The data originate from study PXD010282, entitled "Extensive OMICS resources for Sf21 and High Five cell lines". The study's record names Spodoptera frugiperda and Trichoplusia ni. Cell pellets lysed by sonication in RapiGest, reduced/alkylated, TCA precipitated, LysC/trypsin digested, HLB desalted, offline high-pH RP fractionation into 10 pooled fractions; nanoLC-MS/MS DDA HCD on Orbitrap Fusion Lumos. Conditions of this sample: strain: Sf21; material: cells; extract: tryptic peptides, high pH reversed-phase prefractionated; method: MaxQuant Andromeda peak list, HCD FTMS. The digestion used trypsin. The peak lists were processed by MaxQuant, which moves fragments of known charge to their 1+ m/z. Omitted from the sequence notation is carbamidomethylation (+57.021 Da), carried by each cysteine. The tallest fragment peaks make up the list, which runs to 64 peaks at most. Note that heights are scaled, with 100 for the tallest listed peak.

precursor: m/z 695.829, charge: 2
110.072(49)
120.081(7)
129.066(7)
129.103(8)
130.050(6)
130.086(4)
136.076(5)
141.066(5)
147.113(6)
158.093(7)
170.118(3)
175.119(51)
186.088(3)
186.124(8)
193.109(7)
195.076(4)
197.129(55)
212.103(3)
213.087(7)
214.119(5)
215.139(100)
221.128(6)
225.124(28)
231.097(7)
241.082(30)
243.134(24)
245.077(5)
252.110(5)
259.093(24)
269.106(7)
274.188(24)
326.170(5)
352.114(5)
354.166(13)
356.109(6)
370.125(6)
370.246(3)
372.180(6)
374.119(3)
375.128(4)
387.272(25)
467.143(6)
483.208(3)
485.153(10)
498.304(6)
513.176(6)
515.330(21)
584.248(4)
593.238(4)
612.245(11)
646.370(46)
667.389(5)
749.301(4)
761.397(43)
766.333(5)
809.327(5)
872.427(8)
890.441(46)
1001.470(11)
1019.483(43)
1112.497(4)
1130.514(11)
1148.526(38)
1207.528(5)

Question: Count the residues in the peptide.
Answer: Peptide length = 11 residues.

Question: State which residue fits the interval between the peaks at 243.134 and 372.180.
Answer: Delta = 129.046; match: glutamate (E) (residue mass 129.043).

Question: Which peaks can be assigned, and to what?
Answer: 175.119 (y1 +R); 274.188 (y2 +V); 387.272 (y3 +L); 515.330 (y4 +Q); 646.370 (y5 +M); 761.397 (y6 +D); 890.441 (y7 +E); 1019.483 (y8 +E); 1148.526 (y9 +E); 243.134 (b2 +EL); 372.180 (b3 +E); 158.093 (y1-NH3); 370.246 (y3-NH3); 498.304 (y4-NH3); 872.427 (y7-H2O); 1001.470 (y8-H2O); 1130.514 (y9-H2O); 225.124 (b2-H2O); 354.166 (b3-H2O); 483.208 (b4-H2O); 215.139 (a2); 231.097 (int. EE-CO); 241.082 (int. EE-H2O); 245.077 (int. ED); 259.093 (int. EE); 356.109 (int. EED-H2O); 374.119 (int. EED)

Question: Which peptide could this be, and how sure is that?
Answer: ELEEEDMQLVR, secure

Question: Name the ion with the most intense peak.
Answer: mz=215.139; ion=a2; description=the first 2 residues (EL), charge 1+, minus CO

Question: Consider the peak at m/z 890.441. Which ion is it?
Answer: m/z 890.441 is assigned as y7, that is, the last 7 residues (EDMQLVR), charge 1+.

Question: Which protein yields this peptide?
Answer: Endoplasmic reticulum transmembrane helix translocase (LOC118273077, A0A9R0D9Y8, Spodoptera frugiperda), residues 889 to 899 (shared; other genes: 1).

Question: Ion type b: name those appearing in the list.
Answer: b2 and b3.